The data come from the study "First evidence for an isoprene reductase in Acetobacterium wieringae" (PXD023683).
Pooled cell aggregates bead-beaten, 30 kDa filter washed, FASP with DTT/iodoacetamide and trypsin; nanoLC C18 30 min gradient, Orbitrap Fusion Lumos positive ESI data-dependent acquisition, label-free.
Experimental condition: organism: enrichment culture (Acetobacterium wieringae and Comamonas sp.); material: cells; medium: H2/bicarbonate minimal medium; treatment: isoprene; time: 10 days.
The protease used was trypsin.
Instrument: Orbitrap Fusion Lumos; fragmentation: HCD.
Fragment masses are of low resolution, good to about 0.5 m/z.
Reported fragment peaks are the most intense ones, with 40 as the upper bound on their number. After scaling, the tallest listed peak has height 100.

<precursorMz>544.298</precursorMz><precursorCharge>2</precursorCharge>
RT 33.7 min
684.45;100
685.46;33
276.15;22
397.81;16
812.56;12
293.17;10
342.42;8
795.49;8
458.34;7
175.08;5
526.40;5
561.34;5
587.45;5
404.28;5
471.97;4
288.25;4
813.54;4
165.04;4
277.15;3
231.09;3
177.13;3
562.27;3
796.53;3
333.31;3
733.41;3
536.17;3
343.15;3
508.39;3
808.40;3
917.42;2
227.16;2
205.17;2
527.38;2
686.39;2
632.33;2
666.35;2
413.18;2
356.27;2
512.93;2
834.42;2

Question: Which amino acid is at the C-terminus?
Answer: Arginine, symbol R.

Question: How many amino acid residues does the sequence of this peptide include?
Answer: Residues: 10.

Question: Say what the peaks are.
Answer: y1 = 175.08 | b3 = 276.15 | y2 = 288.25 | y7-18(2+) = 397.81 | b4 = 404.28 | y4 = 458.34 | y5 = 587.45 | y6-18 = 666.35 | y6 = 684.45 | y6 13C = 685.46 | y7-17 = 795.49 | y7-17 13C = 796.53 | y7 = 812.56 | y7 13C = 813.54

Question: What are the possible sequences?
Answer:
* AGFQPEGILR | secure

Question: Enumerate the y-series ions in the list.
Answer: y1, y2, y4, y5, y6 and y7.

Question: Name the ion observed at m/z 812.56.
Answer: m/z 812.56, ion y7, the last 7 residues (QPEGILR), charge 1+.

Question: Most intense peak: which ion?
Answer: That peak, m/z 684.45, is y6: the last 6 residues (PEGILR), charge 1+.